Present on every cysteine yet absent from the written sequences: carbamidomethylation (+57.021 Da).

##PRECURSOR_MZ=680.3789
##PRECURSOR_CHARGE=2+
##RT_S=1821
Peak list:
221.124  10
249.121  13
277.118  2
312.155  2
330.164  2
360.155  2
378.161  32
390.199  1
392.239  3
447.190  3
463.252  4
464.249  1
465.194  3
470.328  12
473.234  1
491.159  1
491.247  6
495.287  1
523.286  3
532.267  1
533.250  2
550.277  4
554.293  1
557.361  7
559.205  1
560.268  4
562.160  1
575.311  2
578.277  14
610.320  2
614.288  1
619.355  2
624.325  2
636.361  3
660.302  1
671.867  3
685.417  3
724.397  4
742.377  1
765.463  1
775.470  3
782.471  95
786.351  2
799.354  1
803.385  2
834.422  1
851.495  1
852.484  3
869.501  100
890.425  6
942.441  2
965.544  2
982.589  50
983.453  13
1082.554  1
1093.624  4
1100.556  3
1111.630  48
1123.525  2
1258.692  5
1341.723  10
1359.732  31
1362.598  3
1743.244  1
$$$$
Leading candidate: TFEISPQSPIIK, 99%
Modified residues: none; Mass error: -1.0 ppm; Protein match: Histidine kinase/HSP90-like ATPase domain-containing protein (PDIGIT_LOCUS8746, A0A9W4XS87); Location: 606-617; Measured neutral mass: 1358.743 Da; Order not fixed by the main ion series: P9-I10, I11-K12
Peak assignments:
a2: 221.124
b2: 249.121
int(FE): 277.118
int(EIS-H2O): 312.155
int(EIS): 330.164
b3-H2O: 360.155
b3: 378.161
int(FEI): 390.199
a4: 463.252
y4: 470.328
b4-H2O: 473.234
b4: 491.247
int(PQSPI): 523.286
y5: 557.361
b5-H2O: 560.268
b5: 578.277
p-NH3 2+: 671.867
y6: 685.417
y7: 782.471
b7-NH3: 786.351
b7: 803.385
y8-H2O: 851.495
y8-NH3: 852.484
y8: 869.501
b8: 890.425
y9: 982.589
b10-H2O: 1082.554
y10-H2O: 1093.624
b10: 1100.556
y10: 1111.630
y11: 1258.692
p: 1359.732

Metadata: Sample origin: Periconia digitata. Proteomic data were generated to support genome annotation of the fungus Periconia digitata, grown in several liquid media. Mycelium proteins were extracted sequentially with different buffers and analysed by LC-MS/MS. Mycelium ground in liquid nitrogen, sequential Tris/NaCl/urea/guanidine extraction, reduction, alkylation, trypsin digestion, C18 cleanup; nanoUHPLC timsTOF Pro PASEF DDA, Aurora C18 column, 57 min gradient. The sample: strain: Y3 (CNCM I-4278); material: mycelium. Digestion protease: trypsin. The instrument used was timsTOF Pro.